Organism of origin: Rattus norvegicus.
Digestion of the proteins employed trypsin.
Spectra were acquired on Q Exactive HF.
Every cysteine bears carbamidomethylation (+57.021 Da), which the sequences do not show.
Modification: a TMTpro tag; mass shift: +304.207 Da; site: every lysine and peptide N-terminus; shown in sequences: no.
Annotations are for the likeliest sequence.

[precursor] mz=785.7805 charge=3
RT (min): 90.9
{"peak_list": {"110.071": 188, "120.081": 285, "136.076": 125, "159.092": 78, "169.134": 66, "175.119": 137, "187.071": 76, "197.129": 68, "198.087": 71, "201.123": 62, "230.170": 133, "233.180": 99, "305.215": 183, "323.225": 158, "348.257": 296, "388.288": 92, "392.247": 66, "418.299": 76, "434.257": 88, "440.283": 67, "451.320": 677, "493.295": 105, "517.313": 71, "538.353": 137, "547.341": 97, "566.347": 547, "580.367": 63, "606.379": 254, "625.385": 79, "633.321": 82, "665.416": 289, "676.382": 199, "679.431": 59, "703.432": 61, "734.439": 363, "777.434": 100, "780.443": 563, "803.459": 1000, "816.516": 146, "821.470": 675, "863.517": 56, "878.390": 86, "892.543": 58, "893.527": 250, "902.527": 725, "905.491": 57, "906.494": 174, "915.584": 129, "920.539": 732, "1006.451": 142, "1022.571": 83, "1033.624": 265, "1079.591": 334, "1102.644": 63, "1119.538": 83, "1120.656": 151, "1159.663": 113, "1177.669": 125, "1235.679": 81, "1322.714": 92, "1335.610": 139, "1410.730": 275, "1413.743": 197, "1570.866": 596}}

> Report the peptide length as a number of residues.
17 residues long.

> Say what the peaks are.
451.320	y1 +K
566.347	y2 +D
665.416	y3 +V
780.443	y4 +D
893.527	y5 +L
1022.571	y6 +E
1079.591	y7 +G
1235.679	y9 +GV
1322.714	y10 +S
392.247	b1 +S
493.295	b2 +T
606.379	b3 +L
734.439	b4 +Q
821.470	b5 +S
920.539	b6 +V
1033.624	b7 +I
1120.656	b8 +S
1177.669	b9 +G
803.459	b5-H2O
902.527	b6-H2O
1102.644	b8-H2O
1159.663	b9-H2O
892.543	a6
187.071	internal GE
201.123	internal IS
305.215	cleaved tag

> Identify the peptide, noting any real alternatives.
STLQSVISGVGELDVDK, firm